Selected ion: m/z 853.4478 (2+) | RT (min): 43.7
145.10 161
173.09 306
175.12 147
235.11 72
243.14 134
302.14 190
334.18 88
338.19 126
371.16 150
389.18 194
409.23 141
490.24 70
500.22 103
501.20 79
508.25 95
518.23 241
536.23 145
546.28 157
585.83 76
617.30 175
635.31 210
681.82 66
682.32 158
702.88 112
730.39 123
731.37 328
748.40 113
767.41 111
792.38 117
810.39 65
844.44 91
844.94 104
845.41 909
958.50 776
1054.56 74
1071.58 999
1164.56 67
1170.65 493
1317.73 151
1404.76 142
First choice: TAESFVLINGQHAYR, probability 99%
Calculated mass: 1704.8584 Da
Error: +13.3 ppm
Matched intensity: 84%
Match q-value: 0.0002
Measured neutral mass: 1704.881 Da
What each peak is:
a2 145.10
b2 173.09
y1 175.12
int SF 235.11
b3 302.14
int SFV 334.18
y2 338.19
b4-H2O 371.16
y3 409.23
b5-H2O 518.23
y4 546.28
y10++ 585.83
b6-H2O 617.30
b6 635.31
y12++ 702.88
b7-H2O 730.39
y6 731.37
b7 748.40
y13++ 767.41
precursor-H2O++ 844.44
precursor-NH3++ 844.94
y7 845.41
y8 958.50
y9-NH3 1054.56
y9 1071.58
y10 1170.65
y11 1317.73
y12 1404.76

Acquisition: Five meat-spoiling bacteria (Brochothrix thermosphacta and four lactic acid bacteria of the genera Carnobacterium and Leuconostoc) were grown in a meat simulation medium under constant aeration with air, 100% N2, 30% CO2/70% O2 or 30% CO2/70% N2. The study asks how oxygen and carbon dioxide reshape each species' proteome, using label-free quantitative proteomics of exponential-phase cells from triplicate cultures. The digest was prepared with trypsin. Acquisition: HCD on Q Exactive HF-X.